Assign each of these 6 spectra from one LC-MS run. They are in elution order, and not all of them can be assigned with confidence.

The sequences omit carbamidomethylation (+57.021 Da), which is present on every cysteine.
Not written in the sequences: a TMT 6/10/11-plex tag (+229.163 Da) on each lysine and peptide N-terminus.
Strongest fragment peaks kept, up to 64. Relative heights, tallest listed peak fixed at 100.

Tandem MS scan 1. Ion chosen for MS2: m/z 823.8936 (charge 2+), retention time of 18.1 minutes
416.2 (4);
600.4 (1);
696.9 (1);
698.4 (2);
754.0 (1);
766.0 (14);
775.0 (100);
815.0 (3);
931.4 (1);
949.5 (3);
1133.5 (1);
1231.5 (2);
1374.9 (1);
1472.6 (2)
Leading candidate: ADS(+79.97)DSSQKDR
Est. probability: 85%
Modified residues: phosphorylation on S3
What each peak is:
  949.5 y6
  1231.5 y8
  416.2 b2
  1472.6 b9
  931.4 y6-18
  1133.5 y8-98
  600.4 b4-98
  775.0 p-98(2+)
  815.0 p-18(2+)

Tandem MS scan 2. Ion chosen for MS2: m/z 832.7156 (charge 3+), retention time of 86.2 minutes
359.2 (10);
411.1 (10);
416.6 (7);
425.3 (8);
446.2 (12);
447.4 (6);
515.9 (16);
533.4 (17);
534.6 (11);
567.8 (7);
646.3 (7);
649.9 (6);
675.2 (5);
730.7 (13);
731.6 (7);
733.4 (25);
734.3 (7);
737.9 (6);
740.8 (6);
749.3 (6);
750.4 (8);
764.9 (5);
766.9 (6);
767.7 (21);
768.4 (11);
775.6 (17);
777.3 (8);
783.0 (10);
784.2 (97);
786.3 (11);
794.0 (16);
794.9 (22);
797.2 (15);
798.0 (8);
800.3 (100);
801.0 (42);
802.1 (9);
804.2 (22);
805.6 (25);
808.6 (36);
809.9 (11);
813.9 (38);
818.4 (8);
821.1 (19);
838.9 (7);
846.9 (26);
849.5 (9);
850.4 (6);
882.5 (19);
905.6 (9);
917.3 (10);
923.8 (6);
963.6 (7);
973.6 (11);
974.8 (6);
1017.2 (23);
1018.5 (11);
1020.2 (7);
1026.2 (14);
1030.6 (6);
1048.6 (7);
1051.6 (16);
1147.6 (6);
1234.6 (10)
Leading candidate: RQS(+79.97)S(+79.97)VTSQSQDVASLSSPSR
Est. probability: 50%
Other possibilities: RQS(+79.97)SVTSQS(+79.97)QDVASLSSPSR [10%]; RQS(+79.97)SVTS(+79.97)QSQDVASLSSPSR [10%]; RQSS(+79.97)VTSQS(+79.97)QDVASLSSPSR [10%]
What each peak is (top candidate):
  359.2 y3
  446.2 y4
  533.4 y5
  646.3 y6
  733.4 y7
  804.2 y8
  1018.5 y10
  775.6 y15(2+)
  1048.6 b6
  797.2 b11(2+)
  846.9 b12(2+)
  882.5 b13(2+)
  1026.2 b16(2+)
  786.3 y8-18
  750.4 b4-98
  849.5 b5-98
  425.3 b5-98(2+)
  973.6 b15-18(2+)
  800.3 p-98(3+)
  734.3 y7 iso1
  850.4 b5-98 iso1

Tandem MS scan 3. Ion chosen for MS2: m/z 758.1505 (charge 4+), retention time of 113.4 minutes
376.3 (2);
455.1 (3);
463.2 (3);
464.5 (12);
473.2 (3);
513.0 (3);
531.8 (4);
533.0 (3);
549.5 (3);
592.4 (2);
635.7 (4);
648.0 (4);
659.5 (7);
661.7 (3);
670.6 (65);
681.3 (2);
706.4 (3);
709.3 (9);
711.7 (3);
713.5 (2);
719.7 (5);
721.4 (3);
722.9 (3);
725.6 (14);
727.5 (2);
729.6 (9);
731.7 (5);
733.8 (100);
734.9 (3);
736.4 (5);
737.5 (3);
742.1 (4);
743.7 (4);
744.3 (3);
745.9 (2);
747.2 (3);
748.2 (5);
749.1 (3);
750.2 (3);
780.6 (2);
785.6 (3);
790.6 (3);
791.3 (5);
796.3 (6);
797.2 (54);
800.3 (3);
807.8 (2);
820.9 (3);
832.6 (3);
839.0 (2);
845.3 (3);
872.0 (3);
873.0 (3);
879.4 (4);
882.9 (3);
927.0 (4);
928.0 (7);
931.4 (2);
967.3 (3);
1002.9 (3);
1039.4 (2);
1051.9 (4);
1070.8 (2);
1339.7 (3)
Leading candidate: IMAPPERDMS(+79.97)PPEGDVAPPKK
Est. probability: 99%
Modified residues: phosphorylation on S10 | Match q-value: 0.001
What each peak is:
  376.3 y1
  464.5 y4(2+)
  797.2 y11(2+)
  1339.7 b10-98
  670.6 b10-98(2+)
  1002.9 b17-98(2+)
  733.8 p-98(4+)

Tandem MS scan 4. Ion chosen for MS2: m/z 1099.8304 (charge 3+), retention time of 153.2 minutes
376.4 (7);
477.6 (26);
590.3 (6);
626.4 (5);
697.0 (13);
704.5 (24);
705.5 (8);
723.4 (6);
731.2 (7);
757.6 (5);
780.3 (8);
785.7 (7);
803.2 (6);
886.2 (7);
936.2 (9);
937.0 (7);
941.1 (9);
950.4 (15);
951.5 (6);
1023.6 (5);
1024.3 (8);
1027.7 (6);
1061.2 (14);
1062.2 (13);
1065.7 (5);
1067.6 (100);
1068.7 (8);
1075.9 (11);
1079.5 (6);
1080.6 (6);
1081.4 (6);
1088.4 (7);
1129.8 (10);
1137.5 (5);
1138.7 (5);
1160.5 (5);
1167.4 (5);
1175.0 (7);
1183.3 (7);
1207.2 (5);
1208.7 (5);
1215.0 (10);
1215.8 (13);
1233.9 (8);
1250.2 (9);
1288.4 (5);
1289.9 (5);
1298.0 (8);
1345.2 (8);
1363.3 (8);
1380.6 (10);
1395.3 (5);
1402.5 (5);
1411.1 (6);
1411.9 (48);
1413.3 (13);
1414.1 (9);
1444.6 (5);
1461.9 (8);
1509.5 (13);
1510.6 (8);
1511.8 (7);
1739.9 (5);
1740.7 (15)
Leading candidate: DVM(+15.99)SDETNNEETES(+79.97)PSQEFVNITK
Est. probability: 80%
Other possibilities: DVM(+15.99)SDETNNEETESPS(+79.97)QEFVNITK [15%]
What each peak is (top candidate):
  376.4 y1
  477.6 y2
  590.3 y3
  704.5 y4
  950.4 y6
  1079.5 y7
  1024.3 y15(2+)
  1023.6 b7
  1137.5 b8
  1380.6 b10
  1509.5 b11
  1739.9 b13
  1411.1 b22(2+)
  1345.2 y21-18(2+)
  1061.2 b17-98(2+)
  1067.6 p-98(3+)
  705.5 y4 iso1
  951.5 y6 iso1
  1510.6 b11 iso1

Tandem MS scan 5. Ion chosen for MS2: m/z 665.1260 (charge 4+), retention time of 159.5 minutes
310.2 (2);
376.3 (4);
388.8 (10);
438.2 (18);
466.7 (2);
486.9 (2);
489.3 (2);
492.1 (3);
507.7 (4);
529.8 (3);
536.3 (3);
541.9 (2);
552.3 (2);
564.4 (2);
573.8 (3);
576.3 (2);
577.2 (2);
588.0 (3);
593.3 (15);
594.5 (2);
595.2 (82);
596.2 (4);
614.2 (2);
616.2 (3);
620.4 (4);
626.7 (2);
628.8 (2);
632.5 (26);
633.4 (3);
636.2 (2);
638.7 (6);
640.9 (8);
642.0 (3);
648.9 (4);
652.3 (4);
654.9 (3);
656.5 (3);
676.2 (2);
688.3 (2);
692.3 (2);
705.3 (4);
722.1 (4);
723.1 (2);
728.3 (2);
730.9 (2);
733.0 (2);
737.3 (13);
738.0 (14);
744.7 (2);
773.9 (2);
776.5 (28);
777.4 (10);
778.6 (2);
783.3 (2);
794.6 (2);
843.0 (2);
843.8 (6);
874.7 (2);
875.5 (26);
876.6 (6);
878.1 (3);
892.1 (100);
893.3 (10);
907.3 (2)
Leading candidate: TVFAGAVPVLPAS(+79.97)PPPKDSLR
Est. probability: 60%
Other possibilities: TVFAGAVPVLPASPPPKDS(+79.97)LR [30%]
What each peak is (top candidate):
  737.3 y11(2+)
  892.1 y14(2+)
  595.2 y14(3+)
  705.3 b5
  776.5 b6
  388.8 b6(2+)
  875.5 b7
  438.2 b7(2+)
  593.3 b10(2+)
  632.5 b11-18(2+)
  777.4 b6 iso1
  876.6 b7 iso1

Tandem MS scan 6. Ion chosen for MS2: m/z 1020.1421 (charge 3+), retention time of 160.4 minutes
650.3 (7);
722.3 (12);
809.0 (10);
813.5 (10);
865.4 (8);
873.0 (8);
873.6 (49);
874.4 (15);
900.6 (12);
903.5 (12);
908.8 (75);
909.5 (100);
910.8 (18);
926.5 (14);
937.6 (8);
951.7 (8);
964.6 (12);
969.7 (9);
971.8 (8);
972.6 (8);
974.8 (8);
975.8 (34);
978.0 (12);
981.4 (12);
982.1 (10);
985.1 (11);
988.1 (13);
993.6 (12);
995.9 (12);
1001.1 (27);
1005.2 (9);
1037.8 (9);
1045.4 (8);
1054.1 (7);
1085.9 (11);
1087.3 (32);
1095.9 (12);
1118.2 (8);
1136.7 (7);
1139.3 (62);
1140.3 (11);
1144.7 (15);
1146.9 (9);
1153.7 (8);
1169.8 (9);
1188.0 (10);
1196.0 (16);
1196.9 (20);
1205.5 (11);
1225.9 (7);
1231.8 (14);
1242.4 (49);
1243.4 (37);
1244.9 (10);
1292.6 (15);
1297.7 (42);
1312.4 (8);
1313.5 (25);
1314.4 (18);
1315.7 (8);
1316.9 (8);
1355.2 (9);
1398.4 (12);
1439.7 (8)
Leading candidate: EKEPAEGNESSEAPS(+79.97)PVNAMNSFV
Est. probability: 70%
Other possibilities: EKEPAEGNESSEAPSPVNAMNS(+79.97)FV [15%]
What each peak is (top candidate):
  1242.4 y11
  1313.5 y12
  809.0 b11(2+)
  873.6 b12(2+)
  908.8 b13(2+)
  1139.3 b17(2+)
  1196.0 b18(2+)
  1231.8 b19(2+)
  650.3 y6-18
  1243.4 y11 iso1
  1314.4 y12 iso1

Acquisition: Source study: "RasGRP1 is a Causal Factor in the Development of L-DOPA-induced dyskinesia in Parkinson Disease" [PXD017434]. The sample was sourced from Mus musculus. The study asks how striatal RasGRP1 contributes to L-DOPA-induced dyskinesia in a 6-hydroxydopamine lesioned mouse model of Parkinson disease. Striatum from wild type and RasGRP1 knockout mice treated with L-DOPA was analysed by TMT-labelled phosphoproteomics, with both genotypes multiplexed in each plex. Experimental condition: material: striatum; treatment: L-DOPA; extract: phosphopeptide enrichment (Fe-NTA). The protein sample was treated with trypsin for digestion. The instrument was Orbitrap Fusion, and the fragmentation method was CID. Fragment tolerance: 0.5 m/z.